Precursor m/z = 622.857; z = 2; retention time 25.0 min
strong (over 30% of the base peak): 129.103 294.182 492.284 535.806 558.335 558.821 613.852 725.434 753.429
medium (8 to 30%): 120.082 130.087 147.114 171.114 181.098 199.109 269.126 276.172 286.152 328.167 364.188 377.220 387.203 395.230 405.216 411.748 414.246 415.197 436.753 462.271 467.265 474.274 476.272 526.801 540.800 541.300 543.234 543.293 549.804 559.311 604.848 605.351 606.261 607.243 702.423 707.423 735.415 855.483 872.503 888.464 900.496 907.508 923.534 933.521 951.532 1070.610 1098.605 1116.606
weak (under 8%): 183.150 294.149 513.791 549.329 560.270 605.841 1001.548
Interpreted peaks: y1 +K at 147.114, y2 +F at 294.182, y3 +T at 395.230, y4 +P at 492.284, y6 +PL at 702.423, y9++ +REK at 558.335, b2 +ER at 286.152, b3 +E at 415.197, b4 +K at 543.293, b6 +PL at 753.429, b6++ at 377.220, b8 +PT at 951.532, b8++ at 476.272, b9 +F at 1098.605, b9++ at 549.804, y1-H2O at 129.103, y1-NH3 at 130.087, y2-H2O at 276.172, y4-H2O at 474.274, y9-H2O++ at 549.329, b2-NH3 at 269.126, b6-H2O at 735.415, b8-H2O at 933.521, b8-H2O++ at 467.265, b9-H2O++ at 540.800, a3 at 387.203, a6 at 725.434, a8 at 923.534, a9 at 1070.610, prec-H2O++ at 613.852, int(PT-CO) at 171.114, int(PT-H2O) at 181.098, int(PT) at 199.109, int(REK) at 414.246, imm(F) at 120.082, b9-H2O++ M+1 at 541.300
Hits: {"EREKPLPTFK": 0.99}
Modified residues: none
Elemental formula: C57H93N15O16
Cleavages seen: 8 of 9
Observed mass: 1243.699 Da

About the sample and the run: The sample originates from Homo sapiens. Digested with trypsin. Fragmentation was carried out by HCD.